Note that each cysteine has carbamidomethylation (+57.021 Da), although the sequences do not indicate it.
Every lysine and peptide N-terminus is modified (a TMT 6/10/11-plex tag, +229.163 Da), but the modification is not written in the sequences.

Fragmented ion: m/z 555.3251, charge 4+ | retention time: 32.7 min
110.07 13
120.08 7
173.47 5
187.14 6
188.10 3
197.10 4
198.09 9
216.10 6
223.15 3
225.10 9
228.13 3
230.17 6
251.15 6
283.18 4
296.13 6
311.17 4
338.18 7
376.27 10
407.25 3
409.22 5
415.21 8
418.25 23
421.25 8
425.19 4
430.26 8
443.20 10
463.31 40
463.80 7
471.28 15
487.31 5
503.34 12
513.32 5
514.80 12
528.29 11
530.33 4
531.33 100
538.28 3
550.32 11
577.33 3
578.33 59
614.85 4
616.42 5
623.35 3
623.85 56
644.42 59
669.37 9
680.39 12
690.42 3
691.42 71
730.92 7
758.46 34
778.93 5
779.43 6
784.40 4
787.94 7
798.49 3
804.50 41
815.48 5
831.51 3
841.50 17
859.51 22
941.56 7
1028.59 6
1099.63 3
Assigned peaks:
mz,ion
376.27,y1 +K
463.31,y2 +S
578.33,y3 +D
691.42,y4 +I
804.50,y5 +L
941.56,y6 +H
471.28,y6++
1028.59,y7 +S
514.80,y7++
1099.63,y8 +A
550.32,y8++
623.85,y9++ +F
680.39,y10++ +I
730.92,y11++ +T
787.94,y12++ +N
418.25,b2 +ST
531.33,b3 +L
644.42,b4 +I
758.46,b5 +N
859.51,b6 +T
223.15,y2-H2O++
614.85,y9-H2O++
778.93,y12-H2O++
779.43,y12-NH3++
513.32,b3-H2O
841.50,b6-H2O
503.34,a3
616.42,a4
831.51,a6
188.10,int. NT-CO
197.10,int. SH-CO
198.09,int. NT-H2O
216.10,int. NT
225.10,int. SH
228.13,int. IN
251.15,int. HL
296.13,int. ASH
338.18,int. SHL
409.22,int. ASHL
443.20,int. FASH
110.07,imm. H
120.08,imm. F
230.17,intact tag
Proposed sequence: STLINTIFASHLIDSK
Assignment confidence: 99%
PTMs: only the fixed ones; Molecular formula: C95[13C]8H170N22[15N]2O29; Calculated monoisotopic mass: 2217.2775 Da; Explained intensity: 87%; Bond coverage: 14 of 15; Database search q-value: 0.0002; Organism: Chaetomium thermophilum

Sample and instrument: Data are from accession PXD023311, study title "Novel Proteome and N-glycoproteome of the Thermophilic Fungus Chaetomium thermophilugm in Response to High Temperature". Sample: Thermochaetoides thermophila. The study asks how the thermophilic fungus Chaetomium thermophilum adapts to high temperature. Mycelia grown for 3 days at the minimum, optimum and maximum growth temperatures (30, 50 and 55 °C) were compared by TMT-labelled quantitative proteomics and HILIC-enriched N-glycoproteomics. Sample conditions: strain: CGMCC 3.17990; material: mycelium; medium: CCM medium; time: 3 days growth; temperature: 30, 50 and 55 °C mixed in one TMT set; fraction: 10. The digest was prepared with trypsin. For these measurements the instrument was Q Exactive Plus and fragmentation was done by HCD.